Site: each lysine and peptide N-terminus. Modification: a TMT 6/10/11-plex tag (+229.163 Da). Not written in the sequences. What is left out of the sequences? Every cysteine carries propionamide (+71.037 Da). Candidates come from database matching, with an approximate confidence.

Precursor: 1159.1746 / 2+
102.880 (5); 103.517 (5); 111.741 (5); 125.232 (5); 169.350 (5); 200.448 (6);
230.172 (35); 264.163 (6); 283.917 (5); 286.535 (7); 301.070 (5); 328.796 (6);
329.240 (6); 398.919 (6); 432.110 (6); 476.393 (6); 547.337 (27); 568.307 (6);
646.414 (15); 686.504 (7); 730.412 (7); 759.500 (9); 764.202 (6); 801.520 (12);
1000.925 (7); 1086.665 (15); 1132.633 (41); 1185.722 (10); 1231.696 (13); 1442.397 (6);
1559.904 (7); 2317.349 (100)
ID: VKDSEDVPMVLVGNK
Probability: 0.99
Formula: C94[13C]12H180N21[15N]3O30S
Calculated mass: 2316.3332 Da
Mass error: +0.6 ppm
Matched intensity: 71%
Bonds covered: 8 of 14
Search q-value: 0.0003
Residues the ladder does not order: S4-D6, P8-V10, G13-K15
Ion assignments: parent (2317.349), b6 (1132.633), tag ion (230.172), y3 (547.337), y8 (1086.665), y4 (646.414), b7 (1231.696), b3 (801.520), y9 (1185.722), y5 (759.500), b2 (686.504), b1 (329.240)

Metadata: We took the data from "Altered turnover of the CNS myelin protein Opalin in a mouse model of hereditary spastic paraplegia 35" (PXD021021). The sample under study is from Mus musculus. Conditions of this sample: material: brain myelin; mixed conditions: wild type and FA2H knockout at 6, 13 and 17 months. The digestion used trypsin. These spectra were measured on LTQ Orbitrap Velos. Charge deconvolution was applied to those fragments whose charge was readable.